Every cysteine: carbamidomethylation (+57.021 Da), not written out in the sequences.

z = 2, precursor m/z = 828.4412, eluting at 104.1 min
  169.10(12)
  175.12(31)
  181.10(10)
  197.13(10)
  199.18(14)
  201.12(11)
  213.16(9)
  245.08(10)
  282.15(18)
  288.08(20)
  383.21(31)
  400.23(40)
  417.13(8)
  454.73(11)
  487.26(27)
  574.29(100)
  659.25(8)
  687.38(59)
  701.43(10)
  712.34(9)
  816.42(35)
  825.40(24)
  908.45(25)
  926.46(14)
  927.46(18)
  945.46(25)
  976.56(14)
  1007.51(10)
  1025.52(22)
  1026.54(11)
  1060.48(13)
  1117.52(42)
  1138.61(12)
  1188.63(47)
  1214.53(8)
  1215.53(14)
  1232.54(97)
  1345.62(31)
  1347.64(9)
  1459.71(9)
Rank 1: PAPTTPDQFATLIQR, 0.85
Calculated monoisotopic mass: 1654.8679 Da; Precursor mass error: -0.0 ppm; Intensity explained: 12%; Cleavages seen: 5 of 14; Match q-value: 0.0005; From protein: Extra-cytoplasmic Solute Receptor (bug, Q1LQ62); Measured neutral mass: 1654.868 Da; Stretches of unproven order: P1-A2, P3-T5, P6-D7, Q8-F9, A10-Q14
Explained peaks:
  169.10(12) "b2"
  175.12(31) "y1"
  181.10(10) "unassigned"
  197.13(10) "unassigned"
  199.18(14) "unassigned"
  201.12(11) "unassigned"
  213.16(9) "unassigned"
  245.08(10) "unassigned"
  282.15(18) "unassigned"
  288.08(20) "unassigned"
  383.21(31) "unassigned"
  400.23(40) "unassigned"
  417.13(8) "unassigned"
  454.73(11) "unassigned"
  487.26(27) "unassigned"
  574.29(100) "unassigned"
  659.25(8) "unassigned"
  687.38(59) "unassigned"
  701.43(10) "y6"
  712.34(9) "unassigned"
  816.42(35) "unassigned"
  825.40(24) "unassigned"
  908.45(25) "unassigned"
  926.46(14) "unassigned"
  927.46(18) "unassigned"
  945.46(25) "unassigned"
  976.56(14) "y8"
  1007.51(10) "unassigned"
  1025.52(22) "unassigned"
  1026.54(11) "unassigned"
  1060.48(13) "unassigned"
  1117.52(42) "unassigned"
  1138.61(12) "unassigned"
  1188.63(47) "y10"
  1214.53(8) "unassigned"
  1215.53(14) "unassigned"
  1232.54(97) "unassigned"
  1345.62(31) "unassigned"
  1347.64(9) "unassigned"
  1459.71(9) "unassigned"

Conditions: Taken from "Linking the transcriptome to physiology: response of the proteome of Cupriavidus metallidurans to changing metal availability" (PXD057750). Organism of origin: Cupriavidus metallidurans CH34. enzyme=trypsin. Fragmentation: HCD; instrument: Orbitrap Exploris 480.